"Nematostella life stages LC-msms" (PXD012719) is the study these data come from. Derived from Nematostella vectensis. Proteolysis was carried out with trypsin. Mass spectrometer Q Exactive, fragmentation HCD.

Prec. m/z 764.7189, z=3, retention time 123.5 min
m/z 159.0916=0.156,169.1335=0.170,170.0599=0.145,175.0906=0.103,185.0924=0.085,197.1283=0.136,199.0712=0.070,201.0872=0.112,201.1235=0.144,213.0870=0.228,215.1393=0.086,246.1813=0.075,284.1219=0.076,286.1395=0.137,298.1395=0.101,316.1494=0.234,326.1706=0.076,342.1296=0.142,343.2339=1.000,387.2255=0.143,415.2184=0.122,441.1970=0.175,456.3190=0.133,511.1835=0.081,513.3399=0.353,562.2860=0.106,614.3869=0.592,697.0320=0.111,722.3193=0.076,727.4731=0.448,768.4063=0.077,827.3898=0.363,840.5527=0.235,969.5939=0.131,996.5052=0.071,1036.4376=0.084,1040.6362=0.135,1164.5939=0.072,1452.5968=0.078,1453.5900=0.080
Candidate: LSDVFC(cam)ANESEAELLTGLPVK
Est. probability: 0.99
Matched intensity: 69% | Bond coverage: 15 of 20 | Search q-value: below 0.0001 | From protein: Ribokinase (NEMVEDRAFT_v1g199933, A7RP08) | Residues: 184-204 | Measured neutral mass: 2291.135 Da | Order not fixed by the main ion series: L1-S2, A7-E9, S10-E11, V20-K21
Labelled peaks: 343.2339 (y3); 614.3869 (y6); 727.4731 (y7); 513.3399 (y5); 840.5527 (y8); 316.1494 (b3); 169.1335 (internal-PV-CO); 201.1235 (b2); 387.2255 (a4); 197.1283 (internal-PV); 1040.6362 (y10); 456.3190 (y4); 969.5939 (y9); 415.2184 (b4); 201.0872 (internal-EA); 562.2860 (b5); 298.1395 (b3-H2O); 215.1393 (internal-LT); 1036.4376 (b9); 1453.5900 (b13 iso1); 1452.5968 (b13); 722.3193 (b6); 246.1813 (y2)